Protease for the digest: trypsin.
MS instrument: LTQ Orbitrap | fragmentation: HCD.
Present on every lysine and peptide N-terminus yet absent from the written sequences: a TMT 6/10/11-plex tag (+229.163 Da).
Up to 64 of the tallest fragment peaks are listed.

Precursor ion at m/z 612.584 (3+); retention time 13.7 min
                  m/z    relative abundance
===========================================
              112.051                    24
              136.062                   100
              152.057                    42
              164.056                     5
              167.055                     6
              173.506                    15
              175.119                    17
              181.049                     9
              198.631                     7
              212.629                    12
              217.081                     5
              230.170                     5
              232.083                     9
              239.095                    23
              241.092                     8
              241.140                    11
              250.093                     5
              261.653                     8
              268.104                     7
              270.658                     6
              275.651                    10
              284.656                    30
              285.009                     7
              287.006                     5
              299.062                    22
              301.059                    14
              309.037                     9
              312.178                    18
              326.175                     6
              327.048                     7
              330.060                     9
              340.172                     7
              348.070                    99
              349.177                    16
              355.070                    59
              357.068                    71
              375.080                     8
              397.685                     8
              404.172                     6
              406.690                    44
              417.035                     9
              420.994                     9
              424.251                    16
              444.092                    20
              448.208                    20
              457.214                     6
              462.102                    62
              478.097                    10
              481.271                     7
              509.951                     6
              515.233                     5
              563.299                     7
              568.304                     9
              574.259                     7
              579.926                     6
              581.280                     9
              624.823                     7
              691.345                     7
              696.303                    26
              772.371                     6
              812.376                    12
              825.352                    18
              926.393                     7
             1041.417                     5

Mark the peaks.
175.119 is y1 +R, 312.178 is y2 +H, 424.251 is b2 +GH, 212.629 is b2 2+, 481.271 is b3 +G, 241.140 is b3 2+, 568.304 is b4 +S, 284.656 is b4 2+, 349.177 is b5 2+ +E, 812.376 is b6 +D, 406.690 is b6 2+, 457.214 is b7 2+ +T, 581.280 is y5-H3PO4, 696.303 is y6-H3PO4, 825.352 is y7-H3PO4, 926.393 is y8-H3PO4, 1041.417 is y9-H3PO4, 275.651 is b4-H2O 2+, 340.172 is b5-H2O 2+, 397.685 is b6-H2O 2+, 448.208 is b7-H2O 2+, 579.926 is parent-H3PO4 3+, 230.170 is whole tag

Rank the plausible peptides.
1. GHGSEDTEDS(ph)AEHR, 99%

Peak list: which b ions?
b2, b3, b4, b5, b6 and b7.

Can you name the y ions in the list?
y1 and y2.

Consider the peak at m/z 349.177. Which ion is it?
The peak at m/z 349.177 is assigned to b5 2+, which represents the first 5 residues (GHGSE), charge 2+.

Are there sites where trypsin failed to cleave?
No missed sites.